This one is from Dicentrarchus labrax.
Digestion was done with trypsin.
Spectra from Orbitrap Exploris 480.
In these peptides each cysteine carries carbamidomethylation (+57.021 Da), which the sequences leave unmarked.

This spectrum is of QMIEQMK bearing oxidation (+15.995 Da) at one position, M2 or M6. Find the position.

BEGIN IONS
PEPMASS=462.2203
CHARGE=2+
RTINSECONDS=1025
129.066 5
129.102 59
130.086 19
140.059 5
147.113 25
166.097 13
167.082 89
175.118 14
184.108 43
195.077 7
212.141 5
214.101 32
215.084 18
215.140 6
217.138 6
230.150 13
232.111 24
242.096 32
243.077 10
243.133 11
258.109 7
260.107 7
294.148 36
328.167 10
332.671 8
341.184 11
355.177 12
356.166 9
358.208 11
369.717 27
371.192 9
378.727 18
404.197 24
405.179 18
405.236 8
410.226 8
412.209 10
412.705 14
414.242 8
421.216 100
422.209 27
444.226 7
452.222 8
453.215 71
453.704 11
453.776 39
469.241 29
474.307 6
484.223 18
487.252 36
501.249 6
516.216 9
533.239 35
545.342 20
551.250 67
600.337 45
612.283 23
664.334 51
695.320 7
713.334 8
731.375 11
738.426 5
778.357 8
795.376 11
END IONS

Site: M6. Peptide: QMIEQM(+15.99)K. Supporting ion data: y2 at 294.148, y4 at 551.250 and y5 at 664.334. Fit: M6, not M2.

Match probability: 0.99
Ion assignments: 129.102 [y1-H2O], 130.086 [y1-NH3], 147.113 [y1], 230.150 [y2-CH4SO], 232.111 [a2], 242.096 [b2-H2O], 243.077 [b2-NH3], 260.107 [b2], 294.148 [y2], 332.671 [y5^2], 355.177 [b3-H2O], 356.166 [b3-NH3], 358.208 [y3-CH4SO], 371.192 [int IEQ], 404.197 [y3-H2O], 405.179 [y3-NH3], 422.209 [y3], 453.215 [prec-H2O^2], 453.704 [prec-NH3^2], 484.223 [b4-H2O], 487.252 [y4-CH4SO], 533.239 [y4-H2O], 551.250 [y4], 600.337 [y5-CH4SO], 612.283 [b5-H2O], 664.334 [y5], 713.334 [b6-CH4SO], 731.375 [y6-CH4SO], 795.376 [y6]